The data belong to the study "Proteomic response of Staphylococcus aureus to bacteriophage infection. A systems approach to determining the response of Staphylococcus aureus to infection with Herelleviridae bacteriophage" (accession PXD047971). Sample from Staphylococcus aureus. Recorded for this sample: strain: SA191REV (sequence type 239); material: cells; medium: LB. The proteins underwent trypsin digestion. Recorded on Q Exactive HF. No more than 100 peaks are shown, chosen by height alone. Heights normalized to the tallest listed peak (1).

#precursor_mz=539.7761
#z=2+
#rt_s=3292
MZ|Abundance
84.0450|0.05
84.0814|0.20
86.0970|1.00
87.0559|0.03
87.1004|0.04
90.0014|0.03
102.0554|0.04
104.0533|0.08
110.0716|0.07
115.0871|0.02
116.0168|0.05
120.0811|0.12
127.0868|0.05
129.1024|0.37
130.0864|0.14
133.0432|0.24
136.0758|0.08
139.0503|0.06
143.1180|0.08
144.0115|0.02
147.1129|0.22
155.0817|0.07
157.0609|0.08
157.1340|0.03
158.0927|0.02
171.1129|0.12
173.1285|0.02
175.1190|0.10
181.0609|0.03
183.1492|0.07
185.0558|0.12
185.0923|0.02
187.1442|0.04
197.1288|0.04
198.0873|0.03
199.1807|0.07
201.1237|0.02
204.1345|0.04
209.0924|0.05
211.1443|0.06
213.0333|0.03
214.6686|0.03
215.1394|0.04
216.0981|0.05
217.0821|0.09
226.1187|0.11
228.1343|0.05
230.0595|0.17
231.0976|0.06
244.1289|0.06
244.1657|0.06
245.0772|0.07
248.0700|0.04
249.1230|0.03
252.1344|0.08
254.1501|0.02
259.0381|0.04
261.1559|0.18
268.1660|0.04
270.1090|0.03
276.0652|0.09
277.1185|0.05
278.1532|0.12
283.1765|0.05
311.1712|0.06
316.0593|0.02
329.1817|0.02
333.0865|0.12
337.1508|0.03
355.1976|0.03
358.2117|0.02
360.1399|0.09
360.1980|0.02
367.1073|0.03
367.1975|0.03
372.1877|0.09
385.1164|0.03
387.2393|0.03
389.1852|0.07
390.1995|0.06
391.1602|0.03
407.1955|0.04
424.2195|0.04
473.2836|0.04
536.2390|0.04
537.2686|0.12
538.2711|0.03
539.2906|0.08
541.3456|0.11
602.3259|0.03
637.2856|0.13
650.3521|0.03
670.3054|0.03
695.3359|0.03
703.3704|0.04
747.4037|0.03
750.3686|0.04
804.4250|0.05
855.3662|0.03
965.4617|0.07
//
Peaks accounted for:
84.0450,imm. E-H2O
84.0814,imm. K-NH3
86.0970,imm. L/I
87.1004,imm. L/I isotope
102.0554,imm. E
104.0533,imm. M
129.1024,y1-H2O
130.0864,y1-NH3
143.1180,a2
147.1129,y1
171.1129,b2
198.0873,GGT-H2O internal
216.0981,GGT internal
228.1343,b3
278.1532,y2
311.1712,b4-H2O
329.1817,b4
360.1399,TEE internal
389.1852,y3-H2O
407.1955,y3
536.2390,y4
637.2856,y5
750.3686,y6
965.4617,y9
Ranking:
* LGGTITEEMK [99%]
Monoisotopic mass: 1077.5376 Da
Mass error: +0.0 ppm
Share of listed intensity explained: 43%
Bond coverage: 9 of 9
Protein match: Catabolite control protein A (ccpA, P67655)
Observed mass: 1077.538 Da
Specificity: one end was not made by the enzyme